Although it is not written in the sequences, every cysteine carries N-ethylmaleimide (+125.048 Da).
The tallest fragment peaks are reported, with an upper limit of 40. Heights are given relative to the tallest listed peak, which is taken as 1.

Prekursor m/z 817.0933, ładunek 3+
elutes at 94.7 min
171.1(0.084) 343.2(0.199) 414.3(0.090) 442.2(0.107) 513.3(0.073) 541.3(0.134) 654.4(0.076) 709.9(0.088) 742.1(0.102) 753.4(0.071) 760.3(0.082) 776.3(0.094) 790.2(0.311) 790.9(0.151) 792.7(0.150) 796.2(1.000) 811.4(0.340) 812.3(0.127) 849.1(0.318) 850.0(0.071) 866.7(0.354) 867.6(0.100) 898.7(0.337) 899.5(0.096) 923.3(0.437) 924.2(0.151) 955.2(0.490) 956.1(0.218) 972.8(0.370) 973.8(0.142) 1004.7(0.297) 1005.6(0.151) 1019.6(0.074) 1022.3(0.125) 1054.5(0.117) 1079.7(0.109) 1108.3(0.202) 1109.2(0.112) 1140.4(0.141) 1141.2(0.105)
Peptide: (ac)-KGDVVIVLTGWRPGSGFTNTM(ox)R [35%]; or another sequence or form [65%]
Fragment assignments: 955.2 is y17²⁺, 866.7 is b8, 811.4 is parent-H2O³⁺, 898.7 is y16²⁺, 849.1 is y15²⁺, 1004.7 is y18²⁺, 343.2 is b3, 792.7 is y14²⁺, 1140.4 is y21²⁺, 541.3 is b5, 1054.5 is y19²⁺, 442.2 is b4, 742.1 is y13²⁺, 867.6 is b8 isotope, 414.3 is a4 or y11³⁺, 171.1 is b1, 654.4 is b6, 753.4 is b7

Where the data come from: Organisms in this study: Homo sapiens and Mus musculus. Conditions of this sample: extract: in-gel tryptic digest. Protease used: trypsin. Fragmentation: HCD; instrument: Orbitrap Fusion Lumos. Fragment masses are of low resolution, good to about 0.5 m/z.